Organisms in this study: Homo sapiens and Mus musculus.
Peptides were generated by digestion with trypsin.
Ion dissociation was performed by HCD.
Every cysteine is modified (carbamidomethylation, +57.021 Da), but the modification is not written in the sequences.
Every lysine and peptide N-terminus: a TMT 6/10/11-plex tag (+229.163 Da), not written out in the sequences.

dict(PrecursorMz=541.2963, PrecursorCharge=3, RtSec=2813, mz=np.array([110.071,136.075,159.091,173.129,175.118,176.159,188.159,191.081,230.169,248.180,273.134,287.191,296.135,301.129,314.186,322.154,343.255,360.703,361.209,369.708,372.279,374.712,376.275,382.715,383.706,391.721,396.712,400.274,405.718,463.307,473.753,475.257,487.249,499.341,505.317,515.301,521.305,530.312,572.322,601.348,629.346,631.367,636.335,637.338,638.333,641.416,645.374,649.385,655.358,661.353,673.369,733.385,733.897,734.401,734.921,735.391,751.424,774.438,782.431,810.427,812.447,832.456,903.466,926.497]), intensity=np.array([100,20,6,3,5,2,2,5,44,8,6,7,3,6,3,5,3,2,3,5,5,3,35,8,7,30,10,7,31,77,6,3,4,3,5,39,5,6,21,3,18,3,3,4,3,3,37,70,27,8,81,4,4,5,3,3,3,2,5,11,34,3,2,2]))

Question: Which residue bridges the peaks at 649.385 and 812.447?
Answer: A gap of 163.062 fits tyrosine (Y), residue mass 163.063.

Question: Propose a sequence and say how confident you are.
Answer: GIDGTHYWSK
Confidence in the match: 99%

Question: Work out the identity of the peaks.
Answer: 110.071: imm(H); 136.075: imm(Y); 159.091: imm(W); 230.169: cleaved tag; 273.134: HY-CO internal; 287.191: b1; 296.135: GTH internal; 301.129: HY internal; 372.279: a2; 376.275: y1; 396.712: b6-H2O^2+; 400.274: b2; 405.718: b6^2+; 463.307: y2; 475.257: y5^2+; 487.249: b7^2+; 515.301: b3; 572.322: b4; 645.374: a5; 649.385: y3; 655.358: b5-H2O; 673.369: b5; 782.431: a6; 810.427: b6; 812.447: y4

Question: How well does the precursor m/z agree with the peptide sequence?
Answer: The m/z should be 541.2961 in theory, so the error is +0.3 ppm.

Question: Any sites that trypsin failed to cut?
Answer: No missed sites.

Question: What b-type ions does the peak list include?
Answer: b1, b2, b3, b4, b5, b6 and b7.